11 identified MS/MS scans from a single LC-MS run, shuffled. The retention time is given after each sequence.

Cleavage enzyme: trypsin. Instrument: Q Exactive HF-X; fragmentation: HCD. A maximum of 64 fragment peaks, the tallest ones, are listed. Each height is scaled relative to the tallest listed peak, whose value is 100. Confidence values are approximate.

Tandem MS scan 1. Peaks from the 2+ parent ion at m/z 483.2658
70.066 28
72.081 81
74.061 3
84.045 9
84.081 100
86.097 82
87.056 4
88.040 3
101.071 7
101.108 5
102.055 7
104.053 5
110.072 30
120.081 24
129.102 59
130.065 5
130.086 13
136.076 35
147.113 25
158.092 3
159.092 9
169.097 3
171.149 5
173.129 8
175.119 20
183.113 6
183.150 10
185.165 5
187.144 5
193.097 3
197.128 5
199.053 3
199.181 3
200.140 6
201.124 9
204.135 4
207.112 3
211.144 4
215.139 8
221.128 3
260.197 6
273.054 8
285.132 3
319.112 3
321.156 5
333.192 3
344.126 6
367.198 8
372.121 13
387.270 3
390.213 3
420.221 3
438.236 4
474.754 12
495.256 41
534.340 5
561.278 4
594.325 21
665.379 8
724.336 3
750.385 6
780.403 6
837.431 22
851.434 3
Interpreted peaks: y1 +R at 175.119, y3 +LV at 387.270, y4 +F at 534.340, y5 +M at 665.379, y5++ at 333.192, y6 +D at 780.403, y7 +G at 837.431, y1-NH3 at 158.092, b2-NH3 at 169.097, a1 at 101.108, parent-NH3++ at 474.754, imm(V) at 72.081, imm(K-NH3) at 84.081, imm(L/I) at 86.097, imm(D) at 88.040, imm(M) at 104.053, imm(F) at 120.081
Top hit: KGDMFLVR
Posterior probability: 99%
Close rivals: n/a
Elution time: 48.1 minutes

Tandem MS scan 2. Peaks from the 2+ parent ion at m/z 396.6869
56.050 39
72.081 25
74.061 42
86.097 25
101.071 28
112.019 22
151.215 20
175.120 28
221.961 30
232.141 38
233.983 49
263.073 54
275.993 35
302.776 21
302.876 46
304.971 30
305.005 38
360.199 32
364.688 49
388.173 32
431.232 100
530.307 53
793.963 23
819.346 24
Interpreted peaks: y1 +R at 175.120, y2 +G at 232.141, y3 +Q at 360.199, y4 +A at 431.232, y5 +V at 530.307, b2 +M(+15.99)D at 263.073, parent-CH4SO++ at 364.688, parent-NH3++ at 388.173, imm(V) at 72.081, imm(Q) at 101.071
Top hit: M(+15.99)DVAQGR
Posterior probability: 99%
Close rivals: n/a
Elution time: 13.8 minutes

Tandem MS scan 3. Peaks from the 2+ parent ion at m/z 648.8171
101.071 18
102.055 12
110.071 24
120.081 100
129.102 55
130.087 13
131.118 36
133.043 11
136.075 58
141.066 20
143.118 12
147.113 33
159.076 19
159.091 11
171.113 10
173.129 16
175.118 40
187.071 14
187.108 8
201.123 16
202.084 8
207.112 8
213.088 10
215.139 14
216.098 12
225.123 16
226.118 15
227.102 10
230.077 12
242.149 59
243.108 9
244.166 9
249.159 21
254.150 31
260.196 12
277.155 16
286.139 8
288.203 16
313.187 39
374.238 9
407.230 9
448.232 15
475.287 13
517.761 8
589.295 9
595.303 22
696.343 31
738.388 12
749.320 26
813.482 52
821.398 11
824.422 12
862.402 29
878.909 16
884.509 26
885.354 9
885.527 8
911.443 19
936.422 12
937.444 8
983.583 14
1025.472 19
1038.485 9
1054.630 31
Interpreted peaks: y1 +R at 175.118, y5 at 589.295, y6 +C(+57.02) at 749.320, y7 +I at 862.402, y8 +Y at 1025.472, b2 +AS at 159.076, b2-H2O at 141.066, b3-H2O at 254.150, a3 at 244.166, imm(E) at 102.055, imm(C(cam)) at 133.043, imm(Y) at 136.075
Top hit: ASLYIC(+57.02)GIEDR
Posterior probability: 99%
Close rivals: n/a
Elution time: 59.8 minutes

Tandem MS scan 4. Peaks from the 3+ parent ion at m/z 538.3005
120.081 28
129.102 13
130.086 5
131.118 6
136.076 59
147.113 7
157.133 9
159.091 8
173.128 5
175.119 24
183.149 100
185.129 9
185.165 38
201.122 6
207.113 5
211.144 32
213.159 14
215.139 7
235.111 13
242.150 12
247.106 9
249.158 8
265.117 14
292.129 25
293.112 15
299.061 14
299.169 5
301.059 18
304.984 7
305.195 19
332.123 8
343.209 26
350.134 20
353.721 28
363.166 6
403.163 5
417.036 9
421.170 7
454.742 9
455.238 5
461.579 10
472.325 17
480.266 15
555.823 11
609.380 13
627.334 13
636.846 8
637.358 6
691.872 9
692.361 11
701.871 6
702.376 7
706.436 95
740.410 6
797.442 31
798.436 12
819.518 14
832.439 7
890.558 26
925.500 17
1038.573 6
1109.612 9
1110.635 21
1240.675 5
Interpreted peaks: y1 +R at 175.119, y3 +PA at 343.209, y4 +H at 480.266, y5 +F at 627.334, y6 +L at 740.410, y7 +G at 797.442, y8 +Q at 925.500, y9 +L at 1038.573, y10 +A at 1109.612, y11++ +Y at 636.846, b2 +VL at 213.159, y8-NH3++ at 454.742, y12-NH3++ at 692.361, a2 at 185.165, LQG internal at 299.169, QYA internal at 363.166, GLFH internal at 455.238, imm(F) at 120.081, imm(Y) at 136.076
Top hit: VLQYALQGLFHPAR
Posterior probability: 90%
Close rivals: n/a
Elution time: 76.9 minutes

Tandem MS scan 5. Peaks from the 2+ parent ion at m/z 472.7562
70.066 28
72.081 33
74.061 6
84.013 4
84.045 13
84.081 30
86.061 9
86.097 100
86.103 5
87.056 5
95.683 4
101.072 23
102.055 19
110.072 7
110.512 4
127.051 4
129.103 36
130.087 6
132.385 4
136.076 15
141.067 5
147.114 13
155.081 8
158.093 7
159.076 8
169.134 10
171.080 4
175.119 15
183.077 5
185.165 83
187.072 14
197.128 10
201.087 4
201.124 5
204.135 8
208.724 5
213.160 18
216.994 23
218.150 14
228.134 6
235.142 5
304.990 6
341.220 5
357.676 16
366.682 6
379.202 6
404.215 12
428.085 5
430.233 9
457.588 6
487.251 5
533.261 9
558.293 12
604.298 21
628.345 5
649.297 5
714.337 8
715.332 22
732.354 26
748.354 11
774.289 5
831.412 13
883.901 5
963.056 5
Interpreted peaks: y1 +K at 147.114, y2 +A at 218.150, y4 +GE at 404.215, y5 +E at 533.261, y6 +A at 604.298, y7 +Q at 732.354, y7++ at 366.682, y8 +V at 831.412, b2 +IV at 213.160, b3 +Q at 341.220, y1-H2O at 129.103, y1-NH3 at 130.087, y2-NH3 at 201.124, y7-H2O at 714.337, y7-NH3 at 715.332, y7-H2O++ at 357.676, a2 at 185.165, EG-CO internal at 159.076, AE-H2O internal at 183.077, EG internal at 187.072, AE internal at 201.087, VQ internal at 228.134, imm(V) at 72.081, imm(E-H2O) at 84.045, imm(K-NH3) at 84.081, imm(L/I) at 86.097, imm(Q) at 101.072, imm(E) at 102.055
Top hit: IVQAEGEAK
Posterior probability: 99%
Close rivals: n/a
Elution time: 18.8 minutes

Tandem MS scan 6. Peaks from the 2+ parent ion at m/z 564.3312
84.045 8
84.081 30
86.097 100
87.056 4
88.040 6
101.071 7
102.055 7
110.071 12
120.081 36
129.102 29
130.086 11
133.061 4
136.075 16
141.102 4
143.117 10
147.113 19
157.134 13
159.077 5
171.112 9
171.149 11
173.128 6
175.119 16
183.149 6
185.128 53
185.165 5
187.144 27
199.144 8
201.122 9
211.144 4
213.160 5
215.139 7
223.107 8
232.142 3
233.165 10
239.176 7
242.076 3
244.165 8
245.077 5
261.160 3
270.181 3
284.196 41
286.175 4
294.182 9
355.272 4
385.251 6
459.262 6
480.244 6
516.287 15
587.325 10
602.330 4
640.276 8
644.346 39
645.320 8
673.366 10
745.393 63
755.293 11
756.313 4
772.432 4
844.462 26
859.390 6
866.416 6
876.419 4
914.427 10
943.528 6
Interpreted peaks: y1 +R at 175.119, y2 +G at 232.142, y5 +GGI at 459.262, y6 +G at 516.287, y7 +A at 587.325, y8 +G at 644.346, y9 +T at 745.393, y10 +V at 844.462, b2 +VA at 171.112, b3 +I at 284.196, a2 at 143.117, imm(L/I) at 86.097
Top hit: VAIVTGAGGGIGR
Posterior probability: 99%
Close rivals: n/a
Elution time: 48.6 minutes

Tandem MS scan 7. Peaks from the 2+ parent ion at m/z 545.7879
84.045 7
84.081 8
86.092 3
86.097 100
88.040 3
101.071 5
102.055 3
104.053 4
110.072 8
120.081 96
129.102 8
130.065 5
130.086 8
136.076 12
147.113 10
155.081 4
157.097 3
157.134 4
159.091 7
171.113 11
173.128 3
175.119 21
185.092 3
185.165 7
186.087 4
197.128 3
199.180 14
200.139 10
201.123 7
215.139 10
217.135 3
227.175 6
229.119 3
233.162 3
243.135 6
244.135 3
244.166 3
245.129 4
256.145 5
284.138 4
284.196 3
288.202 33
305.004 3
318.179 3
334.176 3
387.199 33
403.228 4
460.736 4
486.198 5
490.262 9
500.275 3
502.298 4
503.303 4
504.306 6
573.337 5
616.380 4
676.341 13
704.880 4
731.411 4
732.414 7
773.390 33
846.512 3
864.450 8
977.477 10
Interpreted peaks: y1 +R at 175.119, y2 +I at 288.202, y3 +D at 403.228, y4 +S at 490.262, y5 +W at 676.341, y6 +P at 773.390, y6++ at 387.199, y7++ +F at 460.736, y8 +G at 977.477, b2 +IG at 171.113, b3 +F at 318.179, DI-CO internal at 201.123, DI internal at 229.119, FP internal at 245.129, PW-CO internal at 256.145, PW internal at 284.138, PWSD internal at 486.198, imm(L/I) at 86.097, imm(D) at 88.040, imm(F) at 120.081, imm(W) at 159.091
Top hit: IGFPWSDIR
Posterior probability: 99%
Close rivals: n/a
Elution time: 79.5 minutes

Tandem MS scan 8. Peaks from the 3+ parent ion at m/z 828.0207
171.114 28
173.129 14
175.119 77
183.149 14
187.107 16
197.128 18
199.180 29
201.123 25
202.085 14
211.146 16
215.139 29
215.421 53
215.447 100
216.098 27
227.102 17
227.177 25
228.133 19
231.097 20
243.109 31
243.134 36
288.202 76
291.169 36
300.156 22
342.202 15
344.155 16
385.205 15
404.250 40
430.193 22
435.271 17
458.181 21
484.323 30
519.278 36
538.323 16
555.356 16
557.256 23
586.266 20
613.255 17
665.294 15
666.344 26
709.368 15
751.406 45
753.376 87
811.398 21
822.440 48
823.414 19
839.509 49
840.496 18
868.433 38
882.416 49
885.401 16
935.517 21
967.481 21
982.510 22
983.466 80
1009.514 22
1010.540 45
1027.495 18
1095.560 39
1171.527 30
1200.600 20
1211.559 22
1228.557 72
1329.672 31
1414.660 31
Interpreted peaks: y3 +GSK at 291.169, y4 +L at 404.250, y5 +D at 519.278, y6 +F at 666.344, y7 +S at 753.376, y8 +E at 882.416, y9 +T at 983.466, y11 +GM at 1171.527, y11++ at 586.266, y12 +G at 1228.557, y13++ +T at 665.294, b3 +GGQ at 243.109, b4 +T at 344.155, b7-H2O at 613.255, TGG internal at 216.098
Top hit: GGQTSEAMEDFTGGMTESFDLGSK
Posterior probability: 99%
Close rivals: n/a
Elution time: 80.4 minutes

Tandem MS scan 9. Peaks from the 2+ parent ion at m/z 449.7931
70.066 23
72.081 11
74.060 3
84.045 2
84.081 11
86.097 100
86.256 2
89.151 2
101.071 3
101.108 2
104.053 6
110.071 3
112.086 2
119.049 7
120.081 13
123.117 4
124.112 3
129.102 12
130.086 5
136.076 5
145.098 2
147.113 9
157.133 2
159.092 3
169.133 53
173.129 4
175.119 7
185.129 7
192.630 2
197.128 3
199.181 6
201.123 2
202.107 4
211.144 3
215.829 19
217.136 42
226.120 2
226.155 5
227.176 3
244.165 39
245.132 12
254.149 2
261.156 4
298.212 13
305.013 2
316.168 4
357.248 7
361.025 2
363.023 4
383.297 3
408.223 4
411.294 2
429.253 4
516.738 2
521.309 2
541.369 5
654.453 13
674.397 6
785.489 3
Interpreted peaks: y1 +K at 147.113, y2 +P at 244.165, y3 +L at 357.248, y5 +AL at 541.369, y6 +L at 654.453, y7 +M at 785.489, b2 +LM at 245.132, b4 +LA at 429.253, y1-H2O at 129.102, y1-NH3 at 130.086, y2-H2O at 226.155, a2 at 217.136, LA-CO internal at 157.133, LA internal at 185.129, LL-CO internal at 199.181, LP internal at 211.144, LL internal at 227.176, LAL internal at 298.212, MLA internal at 316.168, LALL internal at 411.294, imm(P) at 70.066, imm(K-NH3) at 84.081, imm(L/I) at 86.097, imm(K) at 101.108, imm(M) at 104.053
Top hit: LMLALLPK
Posterior probability: 99%
Close rivals: n/a
Elution time: 78.4 minutes

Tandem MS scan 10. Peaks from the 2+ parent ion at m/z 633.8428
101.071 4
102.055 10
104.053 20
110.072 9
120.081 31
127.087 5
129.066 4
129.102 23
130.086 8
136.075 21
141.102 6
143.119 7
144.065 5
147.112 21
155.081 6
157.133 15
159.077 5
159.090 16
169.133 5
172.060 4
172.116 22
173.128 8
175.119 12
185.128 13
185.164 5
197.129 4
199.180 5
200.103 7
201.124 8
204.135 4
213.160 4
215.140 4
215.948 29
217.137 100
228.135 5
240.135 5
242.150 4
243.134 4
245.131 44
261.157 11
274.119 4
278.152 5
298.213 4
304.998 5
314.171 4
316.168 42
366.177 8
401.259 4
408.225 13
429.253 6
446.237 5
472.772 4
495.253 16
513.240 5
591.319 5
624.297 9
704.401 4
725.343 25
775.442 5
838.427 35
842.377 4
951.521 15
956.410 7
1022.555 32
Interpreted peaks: y1 +K at 147.112, y2 +G at 204.135, y3 +G at 261.157, y4 +F at 408.225, y5 +S at 495.253, y6 +E at 624.297, y7 +T at 725.343, y8 +L at 838.427, y9 +I at 951.521, y10 +A at 1022.555, b2 +MI at 245.131, b3 +A at 316.168, b4 +I at 429.253, y1-H2O at 129.102, y1-NH3 at 130.086, a2 at 217.137, a4 at 401.259, IA-CO internal at 157.133, IA internal at 185.128, LT-H2O internal at 197.129, LT internal at 215.140, IAI internal at 298.213, imm(E) at 102.055, imm(M) at 104.053, imm(F) at 120.081
Top hit: MIAILTESFGGK
Posterior probability: 99%
Close rivals: n/a
Elution time: 77.2 minutes

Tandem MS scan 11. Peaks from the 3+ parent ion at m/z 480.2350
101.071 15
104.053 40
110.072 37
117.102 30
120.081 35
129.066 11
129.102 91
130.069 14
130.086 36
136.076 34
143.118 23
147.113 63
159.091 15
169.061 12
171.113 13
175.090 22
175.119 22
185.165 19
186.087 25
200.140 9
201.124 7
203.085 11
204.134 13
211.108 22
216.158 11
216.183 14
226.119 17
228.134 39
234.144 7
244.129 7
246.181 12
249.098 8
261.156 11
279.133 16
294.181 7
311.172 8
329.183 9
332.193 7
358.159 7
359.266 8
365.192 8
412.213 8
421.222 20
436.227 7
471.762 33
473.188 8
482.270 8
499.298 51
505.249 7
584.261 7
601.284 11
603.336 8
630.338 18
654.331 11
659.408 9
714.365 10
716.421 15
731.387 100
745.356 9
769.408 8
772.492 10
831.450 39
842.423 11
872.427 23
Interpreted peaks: y1 +K at 147.113, y2 +N at 261.156, y3 +A at 332.193, y8 at 872.427, y9++ +H at 505.249, y12++ +AVQ at 654.331, b2 +MA at 203.085, y1-H2O at 129.102, y1-NH3 at 130.086, y2-NH3 at 244.129, a2 at 175.090, VQH internal at 365.192, imm(Q) at 101.071, imm(M) at 104.053, imm(H) at 110.072, imm(W) at 159.091
Top hit: MAVQHPDAAWANK
Posterior probability: 99%
Close rivals: n/a
Elution time: 41.4 minutes